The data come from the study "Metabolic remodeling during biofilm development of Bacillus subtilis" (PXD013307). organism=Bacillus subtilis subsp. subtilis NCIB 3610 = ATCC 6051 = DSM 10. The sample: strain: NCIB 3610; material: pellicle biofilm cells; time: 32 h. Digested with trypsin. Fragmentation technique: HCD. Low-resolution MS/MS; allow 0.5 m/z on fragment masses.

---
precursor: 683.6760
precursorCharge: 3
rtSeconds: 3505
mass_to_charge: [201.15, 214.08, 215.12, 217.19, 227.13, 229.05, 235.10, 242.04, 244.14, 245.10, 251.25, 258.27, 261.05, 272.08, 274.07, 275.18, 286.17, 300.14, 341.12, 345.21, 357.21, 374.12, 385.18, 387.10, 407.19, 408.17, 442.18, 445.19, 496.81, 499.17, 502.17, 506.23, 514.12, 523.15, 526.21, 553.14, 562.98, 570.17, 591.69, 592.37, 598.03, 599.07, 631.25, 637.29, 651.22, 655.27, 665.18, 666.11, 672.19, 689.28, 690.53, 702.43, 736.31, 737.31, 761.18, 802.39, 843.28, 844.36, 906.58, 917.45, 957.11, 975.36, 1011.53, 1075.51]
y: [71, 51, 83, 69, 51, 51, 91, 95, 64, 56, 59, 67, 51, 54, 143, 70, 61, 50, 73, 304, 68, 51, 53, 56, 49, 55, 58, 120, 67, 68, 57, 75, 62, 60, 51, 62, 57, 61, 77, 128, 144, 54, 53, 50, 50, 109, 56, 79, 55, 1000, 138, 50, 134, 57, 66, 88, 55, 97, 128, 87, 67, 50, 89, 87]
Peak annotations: 374.12 -> y3 | 502.17 -> y4 | 736.31 -> y6 | 1011.53 -> y9 | 506.23 -> y9++ | 562.98 -> y10++ | 201.15 -> b2 | 385.18 -> b4 | 286.17 -> y2-NH3 | 737.31 -> y6 iso1
Potential peptides:
1) EASPYLTYLGAFSFQAQR (probable, 90%)
Modifications: none
Theoretical neutral mass: 2048.0003 Da
Error: +2.8 ppm
Share of listed intensity explained: 12%
Bonds covered: 7 of 17
Order not fixed by the main ion series: E1-A2, S3-P4, Y5-Y8, G10-F12, S13-F14, A16-R18